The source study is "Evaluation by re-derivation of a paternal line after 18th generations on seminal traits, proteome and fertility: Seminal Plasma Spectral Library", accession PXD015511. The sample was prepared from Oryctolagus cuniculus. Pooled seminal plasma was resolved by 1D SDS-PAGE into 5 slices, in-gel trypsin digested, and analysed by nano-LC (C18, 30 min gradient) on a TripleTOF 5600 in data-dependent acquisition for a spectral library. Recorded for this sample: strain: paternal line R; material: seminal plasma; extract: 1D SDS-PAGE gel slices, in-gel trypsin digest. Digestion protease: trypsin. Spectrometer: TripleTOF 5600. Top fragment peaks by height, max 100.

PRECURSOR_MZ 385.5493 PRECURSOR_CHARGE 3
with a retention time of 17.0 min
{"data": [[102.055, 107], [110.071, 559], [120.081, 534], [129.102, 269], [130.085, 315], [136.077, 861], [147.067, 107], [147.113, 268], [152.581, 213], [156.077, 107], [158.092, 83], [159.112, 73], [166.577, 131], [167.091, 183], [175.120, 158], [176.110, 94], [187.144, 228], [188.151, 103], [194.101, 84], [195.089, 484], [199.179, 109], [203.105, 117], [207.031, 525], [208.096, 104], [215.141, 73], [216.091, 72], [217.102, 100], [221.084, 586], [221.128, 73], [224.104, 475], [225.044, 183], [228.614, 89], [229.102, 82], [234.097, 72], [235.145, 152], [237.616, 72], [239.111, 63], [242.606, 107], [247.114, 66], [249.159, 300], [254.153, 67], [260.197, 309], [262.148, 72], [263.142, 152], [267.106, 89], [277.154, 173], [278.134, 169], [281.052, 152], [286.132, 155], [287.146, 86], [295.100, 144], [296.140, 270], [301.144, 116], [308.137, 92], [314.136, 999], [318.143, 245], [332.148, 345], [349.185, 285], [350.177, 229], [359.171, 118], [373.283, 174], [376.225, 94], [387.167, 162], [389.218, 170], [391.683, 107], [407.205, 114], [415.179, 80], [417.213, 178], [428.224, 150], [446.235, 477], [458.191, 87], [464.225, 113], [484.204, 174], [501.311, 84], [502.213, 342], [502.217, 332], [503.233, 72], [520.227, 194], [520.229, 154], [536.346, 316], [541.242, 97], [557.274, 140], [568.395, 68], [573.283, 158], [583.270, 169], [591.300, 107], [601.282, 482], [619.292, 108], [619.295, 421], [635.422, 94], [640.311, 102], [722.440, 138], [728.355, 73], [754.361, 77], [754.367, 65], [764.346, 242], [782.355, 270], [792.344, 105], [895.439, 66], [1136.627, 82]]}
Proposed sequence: HGHTSVYLIK
Match probability: 99%
Molecular formula: C53H83N15O14; Precursor mass error: +1.5 ppm; Explained intensity: 46%; Backbone bonds with an ion: 8 of 9; Precursor neutral mass: 1153.626 Da
Marked peaks:
314.14,b3-H2O
136.08,Imm-Y
110.07,Imm-H
195.09,b2
601.28,b6-H2O
619.30,b6
332.15,b3
502.22,b5-H2O
536.35,y4
130.09,y1-NH3
260.20,y2
249.16,int. YL-CO
782.36,b7
129.10,y1-H2O
147.11,y1
764.35,b7-H2O
187.14,y3++
520.23,b5
167.09,a2
373.28,y3
277.15,int. YL
722.44,y6
166.58,b3++
301.14,b6-H2O++
591.30,a6
391.68,b7++
208.10,b4-H2O++
217.10,b4++
376.23,int. VYL
635.42,y5
415.18,b4-H2O
895.44,b8
754.37,a7